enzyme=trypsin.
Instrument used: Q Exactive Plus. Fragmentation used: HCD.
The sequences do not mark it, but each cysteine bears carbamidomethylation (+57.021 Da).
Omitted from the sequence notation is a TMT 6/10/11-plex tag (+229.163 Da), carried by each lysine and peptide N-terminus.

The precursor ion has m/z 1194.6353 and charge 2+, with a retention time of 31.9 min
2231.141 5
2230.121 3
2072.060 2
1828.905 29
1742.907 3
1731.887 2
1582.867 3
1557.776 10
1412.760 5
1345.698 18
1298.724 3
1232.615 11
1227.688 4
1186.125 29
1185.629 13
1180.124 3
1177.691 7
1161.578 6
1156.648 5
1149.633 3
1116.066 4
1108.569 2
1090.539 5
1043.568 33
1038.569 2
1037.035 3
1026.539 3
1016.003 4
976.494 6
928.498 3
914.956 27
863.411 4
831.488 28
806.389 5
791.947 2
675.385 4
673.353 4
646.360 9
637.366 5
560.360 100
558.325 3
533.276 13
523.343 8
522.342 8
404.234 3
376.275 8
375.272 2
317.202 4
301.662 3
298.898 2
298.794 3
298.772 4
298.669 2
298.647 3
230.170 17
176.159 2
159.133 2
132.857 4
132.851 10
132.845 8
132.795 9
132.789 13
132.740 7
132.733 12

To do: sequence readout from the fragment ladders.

Precursor m/z = 1194.6353, charge = 2+, neutral mass = 2387.256 Da.

The y ladder begins at 19.018 (water plus a proton) and is read from the C-terminus:
y1 376.275: +357.257 = K(+229.16)
y3 560.360: +184.085 = tentatively P + S, order unknown
y4 675.385: +115.025 = D
y5 831.488: +156.103 = R
y7 1043.568: +212.080 = tentatively D + P, order unknown
y8 1156.648: +113.080 = L/I
y9 1227.688: +71.040 = A
y10 1298.724: +71.036 = A
y11 1412.760: +114.036 = N
y13 1582.867: +170.107 = tentatively A + V, or G + L/I, order unknown
y14 1742.907: +160.040 = C(+57.02)
y(n) 2072.060: +329.153 = residues left unassigned
From the last y ion to the intact peptide (MH+): 316.20 = S with the terminal +229.16

b series read N-terminus first; origin at a proton (1.007):
b1 317.202: +316.195 = S with the terminal +229.16
b2 404.234: +87.032 = S
b3 533.276: +129.042 = E
b4 646.360: +113.084 = L/I
b5 806.389: +160.029 = C(+57.02)
b6 863.411: +57.022 = G
b7 976.494: +113.083 = L/I
b8 1090.539: +114.045 = N
b9 1161.578: +71.039 = A
b10 1232.615: +71.037 = A
b11 1345.698: +113.083 = L/I
b13 1557.776: +212.078 = tentatively D + P, order unknown
b15 1828.905: +271.129 = tentatively D + R, order unknown
The gap from the last b ion to the whole peptide (MH+, less water) is 541.35, which corresponds to residues left unassigned

Partial sequence: SSELCGLNAAL[gap 212.078]RD[gap 184.085]K. Mass does not tell L from I, so L stands for either.

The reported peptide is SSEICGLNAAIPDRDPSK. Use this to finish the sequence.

212.078 = PD (calculated 212.080)
184.085 = PS (calculated 184.085)
Its calculated mass is 2387.252 Da, and the precursor gives 2387.256.

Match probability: 0.99
Ion assignments:
230.170: cleaved tag
317.202: b1
376.275: y1
404.234: b2
533.276: b3
560.360: y3
646.360: b4
675.385: y4
791.947: y13^2
806.389: b5
831.488: y5
863.411: b6
914.956: b15^2
928.498: y15^2
976.494: b7
1026.539: y7-NH3
1043.568: y7
1090.539: b8
1156.648: y8
1161.578: b9
1185.629: prec-H2O^2
1186.125: prec-NH3^2
1227.688: y9
1232.615: b10
1298.724: y10
1345.698: b11
1412.760: y11
1557.776: b13
1582.867: y13
1742.907: y14
1828.905: b15
2072.060: y17